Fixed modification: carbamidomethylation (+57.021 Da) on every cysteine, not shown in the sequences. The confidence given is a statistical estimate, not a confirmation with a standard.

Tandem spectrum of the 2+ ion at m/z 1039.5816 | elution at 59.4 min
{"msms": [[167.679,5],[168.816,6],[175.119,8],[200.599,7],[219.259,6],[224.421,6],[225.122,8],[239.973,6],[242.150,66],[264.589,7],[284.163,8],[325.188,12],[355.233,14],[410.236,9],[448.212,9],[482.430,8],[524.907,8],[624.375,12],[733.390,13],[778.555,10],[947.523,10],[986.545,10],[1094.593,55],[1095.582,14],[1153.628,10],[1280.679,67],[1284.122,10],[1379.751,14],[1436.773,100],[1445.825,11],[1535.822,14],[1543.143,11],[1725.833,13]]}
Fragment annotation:
  175.119 y1+
  225.122 b2-NH3+
  242.150 b2+
  355.233 b3+
  448.212 y4+
  624.375 b6-H2O+
  733.390 y7+
  947.523 y9+
  1094.593 y10+
  1280.679 y12+
  1379.751 y13+
  1436.773 y14+
  1535.822 y15+
Sequence: IQLTSVGVSVFTLTALSADR
Posterior probability: 99%
Other possibilities: n/a
Modifications: none
Calculated mass: 2077.1419 Da
Bonds covered: 11 of 19
Observed mass: 2077.149 Da
Order not shown by the fragments: I1-Q2, T4-S5, S9-V10, T12-L13, T14-L16, S17-D19

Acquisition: organism=Homo sapiens. Fragmentation | HCD.